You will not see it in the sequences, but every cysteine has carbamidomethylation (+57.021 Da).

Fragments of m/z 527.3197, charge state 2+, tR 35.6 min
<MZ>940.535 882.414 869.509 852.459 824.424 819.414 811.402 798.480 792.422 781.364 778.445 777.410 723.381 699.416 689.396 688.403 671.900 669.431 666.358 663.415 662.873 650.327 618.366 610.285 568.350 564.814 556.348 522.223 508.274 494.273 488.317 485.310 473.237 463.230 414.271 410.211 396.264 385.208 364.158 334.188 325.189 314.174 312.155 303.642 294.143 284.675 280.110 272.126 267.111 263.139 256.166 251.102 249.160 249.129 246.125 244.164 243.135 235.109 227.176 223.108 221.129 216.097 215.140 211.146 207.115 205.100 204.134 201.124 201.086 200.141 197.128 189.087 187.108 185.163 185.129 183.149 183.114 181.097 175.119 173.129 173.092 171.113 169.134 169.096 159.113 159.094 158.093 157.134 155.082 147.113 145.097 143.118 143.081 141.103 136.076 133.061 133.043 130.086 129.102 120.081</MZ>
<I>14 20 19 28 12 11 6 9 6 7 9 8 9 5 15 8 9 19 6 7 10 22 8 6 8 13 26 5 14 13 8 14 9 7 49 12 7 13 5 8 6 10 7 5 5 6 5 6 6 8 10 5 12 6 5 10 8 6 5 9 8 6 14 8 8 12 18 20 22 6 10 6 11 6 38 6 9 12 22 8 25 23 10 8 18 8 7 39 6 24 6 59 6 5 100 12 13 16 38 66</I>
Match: IAAEIAAPLGK [high]
Mods: none | Molecular formula: C48H84N12O14 | Calculated monoisotopic mass: 1052.6230 Da | Precursor mass error: +1.8 ppm | Intensity explained: 27% | Bond coverage: 8 of 10
Identified fragments: y4 at 414.271 | a2 at 157.134 | b2 at 185.129 | y1-H2O at 129.102 | y6 at 556.348 | y1 at 147.113 | y7 at 669.431 | y9 at 869.509 | y2 at 204.134 | y1-NH3 at 130.086 | y5 at 485.310 | b4 at 385.208 | y2-NH3 at 187.108 | b3 at 256.166 | AEI internal at 314.174 | y8 at 798.480 | y4-H2O at 396.264 | AAE internal at 272.126

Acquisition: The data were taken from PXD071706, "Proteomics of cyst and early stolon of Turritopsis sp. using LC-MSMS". Conditions of this sample: organism: Turritopsis sp; material: cyst; treatment: mechanical injury. Peptides were generated by digestion with trypsin. The instrument in this experiment was LTQ Orbitrap; ions were fragmented by HCD.